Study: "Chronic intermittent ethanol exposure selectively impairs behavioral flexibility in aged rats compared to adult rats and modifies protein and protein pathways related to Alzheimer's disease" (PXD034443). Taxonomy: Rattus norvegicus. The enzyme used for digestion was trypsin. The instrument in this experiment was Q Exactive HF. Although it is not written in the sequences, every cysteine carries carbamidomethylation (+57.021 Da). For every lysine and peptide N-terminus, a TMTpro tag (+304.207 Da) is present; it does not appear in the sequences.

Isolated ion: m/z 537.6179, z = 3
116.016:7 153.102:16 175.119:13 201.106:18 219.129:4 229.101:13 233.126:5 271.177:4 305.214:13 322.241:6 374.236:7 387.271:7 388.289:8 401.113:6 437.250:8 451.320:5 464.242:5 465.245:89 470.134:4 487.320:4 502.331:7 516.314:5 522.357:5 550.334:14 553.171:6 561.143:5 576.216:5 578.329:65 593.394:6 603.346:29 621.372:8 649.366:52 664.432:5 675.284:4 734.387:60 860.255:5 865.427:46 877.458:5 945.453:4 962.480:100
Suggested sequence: CLAPMMSEVIR (0.99)
PTMs: only the fixed ones
Molecular formula: C62[13C]7H120N16[15N]2O19S3
Error: +0.2 ppm
Protein match: Trifunctional enzyme subunit alpha, mitochondrial (Hadha, Q64428)
Protein positions: 550-560
Species: Rattus norvegicus
Neutral mass: 1609.832 Da
Order not shown by the fragments: V9-I10
Fragment assignments:
962.48 → y8
465.25 → b1
578.33 → b2
734.39 → y6
649.37 → b3
865.43 → y7
603.35 → y5
201.11 → int(PM-CO)
550.33 → a2
175.12 → y1
229.10 → int(PM)
305.21 → intact tag
437.25 → a1
621.37 → a3
387.27 → y3
516.31 → y4
576.22 → int(PMMSE)
877.46 → b5
271.18 → y2-NH3
945.45 → y8-NH3
675.28 → int(PMMSEV)